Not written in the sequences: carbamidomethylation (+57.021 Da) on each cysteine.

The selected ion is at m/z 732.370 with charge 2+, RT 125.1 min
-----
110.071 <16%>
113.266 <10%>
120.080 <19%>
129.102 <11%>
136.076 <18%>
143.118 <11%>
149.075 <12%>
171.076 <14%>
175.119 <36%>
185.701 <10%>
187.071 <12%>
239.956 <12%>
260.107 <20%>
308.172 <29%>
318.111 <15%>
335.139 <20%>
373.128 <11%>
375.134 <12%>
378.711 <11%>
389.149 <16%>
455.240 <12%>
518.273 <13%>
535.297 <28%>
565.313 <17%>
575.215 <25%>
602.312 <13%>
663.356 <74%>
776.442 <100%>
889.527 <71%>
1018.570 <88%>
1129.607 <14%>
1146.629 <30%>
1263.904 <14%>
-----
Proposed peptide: ADMQEIIQNFVR
Certainty: 0.99
Formula: C63H102N18O20S | Theoretical neutral mass: 1462.7238 Da | Intensity explained: 71% | Backbone bonds with an ion: 8 of 11 | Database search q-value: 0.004 | Source protein: Protein NDRG2 (NDRG2, Q3ZBA8) | Species: Bos taurus | Precursor neutral mass: 1462.725 Da | Peptide ends: one end was not made by the enzyme | Order not shown by the fragments: A1-D2, N9-V11
Assignments:
imm. F 120.080
y1 175.119
b2 187.071
internal-MQ 260.107
b3 318.111
internal-DMQ 375.134
internal-MQE 389.149
y4-NH3 518.273
y4 535.297
b5 575.215
y5 663.356
y6 776.442
y7 889.527
y8 1018.570
y9-NH3 1129.607
y9 1146.629

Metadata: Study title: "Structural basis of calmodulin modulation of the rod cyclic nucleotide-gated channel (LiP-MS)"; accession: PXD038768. Material from Bos taurus was analysed. Proteins were cut into peptides with trypsin. Peptides were fragmented with HCD and the spectra were recorded on Orbitrap Exploris 480.